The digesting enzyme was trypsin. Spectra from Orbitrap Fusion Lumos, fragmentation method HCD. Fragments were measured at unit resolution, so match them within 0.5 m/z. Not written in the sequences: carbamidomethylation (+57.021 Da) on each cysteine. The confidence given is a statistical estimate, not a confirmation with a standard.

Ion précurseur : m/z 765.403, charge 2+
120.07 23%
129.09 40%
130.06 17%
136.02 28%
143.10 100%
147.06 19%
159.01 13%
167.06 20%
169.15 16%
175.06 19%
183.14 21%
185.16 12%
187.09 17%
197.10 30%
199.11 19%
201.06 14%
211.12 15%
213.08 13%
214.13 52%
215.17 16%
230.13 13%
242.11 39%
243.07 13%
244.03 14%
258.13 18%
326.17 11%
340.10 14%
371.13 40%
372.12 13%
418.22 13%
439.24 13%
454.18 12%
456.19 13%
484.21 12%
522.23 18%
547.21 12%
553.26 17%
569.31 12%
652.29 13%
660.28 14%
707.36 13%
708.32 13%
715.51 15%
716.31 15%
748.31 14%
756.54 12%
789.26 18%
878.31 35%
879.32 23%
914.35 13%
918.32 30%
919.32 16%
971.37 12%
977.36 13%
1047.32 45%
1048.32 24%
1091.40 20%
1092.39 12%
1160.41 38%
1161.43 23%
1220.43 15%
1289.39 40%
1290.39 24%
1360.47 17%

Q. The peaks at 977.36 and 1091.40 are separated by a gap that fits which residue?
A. It works out to 114.04, which fits asparagine (N) (residue mass 114.04).

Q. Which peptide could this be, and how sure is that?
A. VPIENVLGGEGNGFK
Match confidence: 0.99

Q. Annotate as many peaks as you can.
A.
- y1-H2O+, 129.09
- y9+, 878.31
- b2+, 197.10
- F immonium, 120.07
- y11+, 1091.40
- y1+, 147.06
- y5+, 522.23
- b5+, 553.26
- a2+, 169.15
- y12+, 1220.43
- b7-NH3+, 748.31
- y7+, 708.32
- y10+, 977.36
- b4+, 439.24
- b6+, 652.29
- precursor-H2O++, 756.54
- y11+ isotope, 1092.39

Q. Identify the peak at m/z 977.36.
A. The identity of the m/z 977.36 peak is y10+: the last 10 residues (VLGGEGNGFK), charge 1+.

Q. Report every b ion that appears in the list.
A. b2, b4, b5 and b6.

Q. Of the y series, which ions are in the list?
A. y1, y5, y7, y9, y10, y11 and y12.

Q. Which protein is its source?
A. Very long-chain specific acyl-CoA dehydrogenase, mitochondrial (A0A913Y3D3), residues 296 to 310 (other genes whose proteins hold it: 1).